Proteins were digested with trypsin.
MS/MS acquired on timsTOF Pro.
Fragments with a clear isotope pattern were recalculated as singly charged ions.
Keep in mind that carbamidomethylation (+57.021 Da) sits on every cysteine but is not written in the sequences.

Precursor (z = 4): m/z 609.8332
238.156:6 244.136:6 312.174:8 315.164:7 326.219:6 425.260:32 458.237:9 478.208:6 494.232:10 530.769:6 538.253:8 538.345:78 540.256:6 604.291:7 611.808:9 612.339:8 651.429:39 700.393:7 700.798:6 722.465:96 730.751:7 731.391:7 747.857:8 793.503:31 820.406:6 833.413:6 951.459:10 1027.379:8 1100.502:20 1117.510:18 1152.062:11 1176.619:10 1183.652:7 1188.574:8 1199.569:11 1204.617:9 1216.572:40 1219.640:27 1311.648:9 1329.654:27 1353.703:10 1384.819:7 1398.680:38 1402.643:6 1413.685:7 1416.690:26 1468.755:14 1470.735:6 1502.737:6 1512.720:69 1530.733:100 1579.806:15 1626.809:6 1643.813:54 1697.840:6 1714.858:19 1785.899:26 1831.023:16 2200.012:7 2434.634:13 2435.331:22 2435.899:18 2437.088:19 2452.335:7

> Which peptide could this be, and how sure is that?
EINHPELHM[Oxidation]VLSNLAAILIHR
Confidence: 99%
Alternatives: -

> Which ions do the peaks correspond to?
{"312.174": "y2", "315.164": "int(LSN)", "326.219": "y5++", "425.260": "y3", "494.232": "b4", "538.345": "y4", "651.429": "y5", "722.465": "y6", "793.503": "y7", "833.413": "b7", "1117.510": "b9", "1188.574": "a10", "1216.572": "b10", "1311.648": "b11-H2O", "1329.654": "b11", "1398.680": "b12-H2O", "1416.690": "b12", "1502.737": "a13", "1512.720": "b13-H2O", "1530.733": "b13", "1626.809": "b14-NH3", "1643.813": "b14", "1697.840": "b15-NH3", "1714.858": "b15", "1785.899": "b16"}

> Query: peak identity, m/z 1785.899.
The peak at m/z 1785.899 is assigned to b16, which represents the first 16 residues (EINHPELHMVLSNLAA), charge 1+.